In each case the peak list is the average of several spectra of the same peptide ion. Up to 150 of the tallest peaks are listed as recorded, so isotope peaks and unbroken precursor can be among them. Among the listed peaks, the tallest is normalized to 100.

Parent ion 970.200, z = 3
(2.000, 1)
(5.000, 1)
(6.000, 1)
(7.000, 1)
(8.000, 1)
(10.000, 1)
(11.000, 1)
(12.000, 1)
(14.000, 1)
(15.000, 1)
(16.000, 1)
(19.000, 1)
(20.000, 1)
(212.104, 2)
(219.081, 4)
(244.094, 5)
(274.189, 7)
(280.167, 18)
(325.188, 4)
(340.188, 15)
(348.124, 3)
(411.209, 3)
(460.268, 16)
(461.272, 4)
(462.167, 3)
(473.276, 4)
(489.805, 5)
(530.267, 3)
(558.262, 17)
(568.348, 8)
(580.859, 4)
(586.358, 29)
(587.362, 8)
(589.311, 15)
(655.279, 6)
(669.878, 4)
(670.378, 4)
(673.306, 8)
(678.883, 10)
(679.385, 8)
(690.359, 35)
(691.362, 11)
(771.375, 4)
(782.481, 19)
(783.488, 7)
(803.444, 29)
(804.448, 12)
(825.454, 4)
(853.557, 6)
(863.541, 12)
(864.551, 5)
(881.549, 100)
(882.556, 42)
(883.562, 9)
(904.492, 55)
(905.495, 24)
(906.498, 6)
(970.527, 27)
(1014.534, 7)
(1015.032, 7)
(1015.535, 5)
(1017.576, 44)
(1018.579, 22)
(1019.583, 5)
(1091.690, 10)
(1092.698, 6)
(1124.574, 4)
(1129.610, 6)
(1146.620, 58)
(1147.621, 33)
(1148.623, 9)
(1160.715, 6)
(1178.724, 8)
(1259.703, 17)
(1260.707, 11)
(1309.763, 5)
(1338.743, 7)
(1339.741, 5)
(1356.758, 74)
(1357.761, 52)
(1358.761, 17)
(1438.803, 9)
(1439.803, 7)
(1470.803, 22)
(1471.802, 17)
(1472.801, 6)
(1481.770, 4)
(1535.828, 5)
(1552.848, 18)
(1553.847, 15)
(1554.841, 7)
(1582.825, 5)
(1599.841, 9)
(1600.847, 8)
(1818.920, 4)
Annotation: 274.189: y_2; 460.268: y_3; 589.311: y_4; 690.359: y_5; 803.444: y_6; 904.492: y_7; 1017.576: y_8; 1146.620: y_9; 1259.703: y_10; 1356.758: y_11; 678.883: y_11^2+; 1470.803: y_12; 1599.841: y_13; 1014.534: y_17^2+; 473.276: b_5; 586.358: b_6; 782.481: b_8; 881.549: b_9; 489.805: b_10^2+; 1091.690: b_11; 1178.724: b_12; 1309.763: b_13; 1438.803: b_14; 1552.848: b_15; 825.454: b_16^2+; 1338.743: y_11-H2O; 669.878: y_11-H2O^2+; 1582.825: y_13-NH3; 568.348: b_6-H2O; 863.541: b_9-H2O; 1160.715: b_12-H2O; 580.859: b_12-H2O^2+; 1535.828: b_15-NH3; 853.557: a_9; 212.104: internal-NP; 219.081: internal-SM; 244.094: internal-EN; 325.188: internal-NPI; 340.188: internal-PIE; 348.124: internal-SME; 462.167: internal-SMEN; 530.267: internal-LTEW; 558.262: internal-PLSME; 461.272: y_3 iso1; 587.362: b_6 iso1; 670.378: y_11-H2O^2+ iso1; 679.385: y_11^2+ iso1; 691.362: y_5 iso1; 783.488: b_8 iso1; 804.448: y_6 iso1; 864.551: b_9-H2O iso1; 882.556: b_9 iso1; 883.562: b_9 iso2; 905.495: y_7 iso1; 906.498: y_7 iso2; 1015.032: y_17^2+ iso1; 1015.535: y_17^2+ iso2; 1018.579: y_8 iso1; 1019.583: y_8 iso2; 1092.698: b_11 iso1; 1147.621: y_9 iso1; 1148.623: y_9 iso2; 1260.707: y_10 iso1; 1339.741: y_11-H2O iso1; 1357.761: y_11 iso1; 1358.761: y_11 iso2; 1439.803: b_14 iso1; 1471.802: y_12 iso1; 1472.801: y_12 iso2; 1553.847: b_15 iso1; 1554.841: b_15 iso2; 1600.847: y_13 iso1
Assignment: KSLGSLPVVPLSMENPIELTLTEWVR (99%)
Modifications: none
Molecular formula: C132H218N32O39S
Calculated monoisotopic mass: 2907.5780 Da
Matched intensity: 93%
Taxon: Escherichia coli
Order taken from the database: K1-S5, P7-V8, V25-R26

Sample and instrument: The sample was sourced from Escherichia coli. For these spectra the fragmentation method was HCD.